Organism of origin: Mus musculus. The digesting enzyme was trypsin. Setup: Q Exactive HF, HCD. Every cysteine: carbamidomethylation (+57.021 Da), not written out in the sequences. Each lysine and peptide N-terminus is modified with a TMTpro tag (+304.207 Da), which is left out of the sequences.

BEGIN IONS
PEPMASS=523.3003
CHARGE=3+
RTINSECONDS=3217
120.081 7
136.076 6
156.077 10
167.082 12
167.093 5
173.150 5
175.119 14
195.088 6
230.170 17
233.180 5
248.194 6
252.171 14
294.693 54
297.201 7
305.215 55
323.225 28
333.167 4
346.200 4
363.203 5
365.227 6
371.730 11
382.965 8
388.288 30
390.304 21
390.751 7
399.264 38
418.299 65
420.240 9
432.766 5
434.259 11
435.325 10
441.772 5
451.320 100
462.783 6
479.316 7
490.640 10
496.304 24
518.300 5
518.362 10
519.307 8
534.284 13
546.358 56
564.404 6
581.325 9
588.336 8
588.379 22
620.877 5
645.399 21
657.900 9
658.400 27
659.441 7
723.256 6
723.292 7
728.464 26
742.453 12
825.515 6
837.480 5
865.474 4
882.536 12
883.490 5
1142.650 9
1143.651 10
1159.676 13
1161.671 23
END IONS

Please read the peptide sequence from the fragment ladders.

Precursor: m/z 523.3003; charge: 3+; neutral mass: 1566.879 Da.

y ladder (C-terminus first), start = water + proton (19.018):
y1 451.320: +432.302 = K(+304.21)
y2 588.379: +137.059 = H
y3 645.399: +57.020 = G
y4 742.453: +97.054 = P
Taking the last y ion from MH+ leaves 825.43 = an open gap

From a start of one proton (1.007), the b ions read from the N-terminal end:
b1 418.299: +417.292 = L/I with the terminal +304.21
b2 546.358: +128.059 = Q
b3 659.441: +113.083 = L/I

The complement of y 742.453 lies 167.00 from b 659.441: S(+79.97)

The matched sequence, LQLS[Phospho]PGHK, has a theoretical mass of 1566.878 Da. These steps cannot tell L from I.

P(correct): 99%
Fragment ions: 167.093 -> int GH-28, 195.088 -> int GH, 294.693 -> y2^2, 305.215 -> intact tag, 371.730 -> y4^2, 390.304 -> a1, 418.299 -> b1, 451.320 -> y1, 462.783 -> y6-98^2, 490.640 -> precursor-98^3, 518.362 -> a2, 546.358 -> b2, 588.379 -> y2, 645.399 -> y3, 659.441 -> b3, 728.464 -> b4-98, 742.453 -> y4, 825.515 -> b5-98, 882.536 -> b6-98